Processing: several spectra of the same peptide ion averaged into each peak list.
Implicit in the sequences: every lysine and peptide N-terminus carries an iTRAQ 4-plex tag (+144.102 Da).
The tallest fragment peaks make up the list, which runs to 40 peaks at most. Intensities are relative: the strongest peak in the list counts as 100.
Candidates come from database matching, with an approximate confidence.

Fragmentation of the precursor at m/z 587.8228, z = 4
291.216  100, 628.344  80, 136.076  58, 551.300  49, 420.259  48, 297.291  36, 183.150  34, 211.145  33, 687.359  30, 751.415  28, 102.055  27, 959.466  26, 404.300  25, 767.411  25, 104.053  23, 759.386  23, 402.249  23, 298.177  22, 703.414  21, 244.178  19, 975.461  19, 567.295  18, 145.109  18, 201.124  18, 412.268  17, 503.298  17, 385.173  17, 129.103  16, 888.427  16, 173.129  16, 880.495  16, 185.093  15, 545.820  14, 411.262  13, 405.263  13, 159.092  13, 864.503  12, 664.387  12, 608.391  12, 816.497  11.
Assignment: VPATDMEALVSPLLSLM(ox)EK (80%); VPATDM(ox)EALVSPLLSLMEK (10%); VPATDMEALVSP(ox)LLSLMEK (5%)
The peaks do not settle the modification site.
Peak annotations (top candidate): imm E (102.055), imm M (104.053), cleaved tag (145.109), int. LS-CO (173.129), int. PL-CO (183.150), int. SP (185.093), int. LS (201.124), int. PL (211.145), b1 (244.178), y1 (291.216), int. SPL (298.177), int. PATD (385.173), y2-H2O (402.249), int. SPLL (411.262), b3 (412.268), y2 (420.259), y3-CH4SO (503.298), y8++ (545.820), y3 (567.295), b5 (628.344), y5-CH4SO (703.414), b6 (759.386), y5 (767.411), y6-CH4SO (816.497), y6 (880.495), b7 (888.427), b8 (959.466)

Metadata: Source organism: Plasmodium falciparum. Which fragmentation method? HCD.